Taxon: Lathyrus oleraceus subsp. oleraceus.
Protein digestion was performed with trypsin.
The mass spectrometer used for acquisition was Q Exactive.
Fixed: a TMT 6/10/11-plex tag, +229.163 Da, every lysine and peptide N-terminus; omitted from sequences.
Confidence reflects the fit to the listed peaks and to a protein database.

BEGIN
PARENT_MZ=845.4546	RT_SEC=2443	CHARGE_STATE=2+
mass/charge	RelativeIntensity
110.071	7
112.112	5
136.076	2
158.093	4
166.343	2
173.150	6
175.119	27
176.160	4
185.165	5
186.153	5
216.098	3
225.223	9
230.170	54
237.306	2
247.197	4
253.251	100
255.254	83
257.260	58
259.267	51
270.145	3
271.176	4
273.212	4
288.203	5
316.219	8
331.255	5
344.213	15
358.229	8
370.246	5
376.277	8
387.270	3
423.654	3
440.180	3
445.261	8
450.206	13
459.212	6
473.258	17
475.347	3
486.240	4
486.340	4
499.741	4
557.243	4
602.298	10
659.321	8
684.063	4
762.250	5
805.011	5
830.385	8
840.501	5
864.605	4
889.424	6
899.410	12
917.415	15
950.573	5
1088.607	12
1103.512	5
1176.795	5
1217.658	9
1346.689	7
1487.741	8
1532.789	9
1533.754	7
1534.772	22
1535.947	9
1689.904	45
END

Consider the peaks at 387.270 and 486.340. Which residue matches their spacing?
Peak-to-peak difference 99.070; matches valine (V), residue mass 99.068.

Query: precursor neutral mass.
That works out to 1688.895 Da: (m/z − 1.00728) × 2.

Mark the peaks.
{"cleaved tag": 230.170, "p+": 1689.904, "y1+": 175.119, "b2+": 473.258, "b1+": 344.213, "b7+": 917.415, "b7-H2O+": 899.410, "y11+": 1088.607, "b3+": 602.298, "y12+": 1217.658, "b6+": 830.385, "a1+": 316.219, "b4+": 659.321, "a2+": 445.261, "y13+": 1346.689, "a7+": 889.424, "b9+": 1103.512, "y3-NH3+": 370.246, "y2+": 288.203, "y4+": 486.340, "y1-NH3+": 158.093, "y2-NH3+": 271.176, "y3+": 387.270}

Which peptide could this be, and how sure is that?
NEEGGNSVSTVVLR
Confidence in the match: 99%

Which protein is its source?
CCT-theta (KIW84_061193, A0A9D4W3Q5, Pisum sativum), residues 369 to 382.